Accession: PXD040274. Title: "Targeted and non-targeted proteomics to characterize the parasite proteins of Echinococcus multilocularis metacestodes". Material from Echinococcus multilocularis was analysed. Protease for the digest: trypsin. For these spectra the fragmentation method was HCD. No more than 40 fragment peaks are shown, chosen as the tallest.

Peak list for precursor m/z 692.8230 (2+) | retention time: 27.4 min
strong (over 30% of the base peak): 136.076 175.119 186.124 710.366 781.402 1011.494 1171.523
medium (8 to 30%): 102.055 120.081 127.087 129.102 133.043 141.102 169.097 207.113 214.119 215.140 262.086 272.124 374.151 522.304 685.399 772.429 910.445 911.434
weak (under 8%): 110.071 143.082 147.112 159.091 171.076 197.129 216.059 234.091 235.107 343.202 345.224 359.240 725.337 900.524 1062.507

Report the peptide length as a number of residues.
12 residues.

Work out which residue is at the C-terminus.
Arginine [R].

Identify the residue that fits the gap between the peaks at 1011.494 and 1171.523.
A gap of 160.029 fits cysteine (C) with carbamidomethylation, residue mass 160.031.

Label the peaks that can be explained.
102.055 = immonium E, 133.043 = immonium C(cam), 136.076 = immonium Y, 175.119 = y(1), 186.124 = a(2), 207.113 = YA-CO internal, 214.119 = b(2), 234.091 = C(+57.02)T-CO internal, 235.107 = YA internal, 262.086 = C(+57.02)T internal, 359.240 = y(3), 374.151 = b(3), 522.304 = y(4), 710.366 = y(6), 781.402 = y(7), 910.445 = y(8), 1011.494 = y(9), 1171.523 = y(10)

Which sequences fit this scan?
NVC(+57.02)TEAGMYAIR, almost certain

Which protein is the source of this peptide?
26s protease regulatory subunit s10b (EmuJ_000440700, A0A068XY68), residues 352 to 363.

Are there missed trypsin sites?
None present.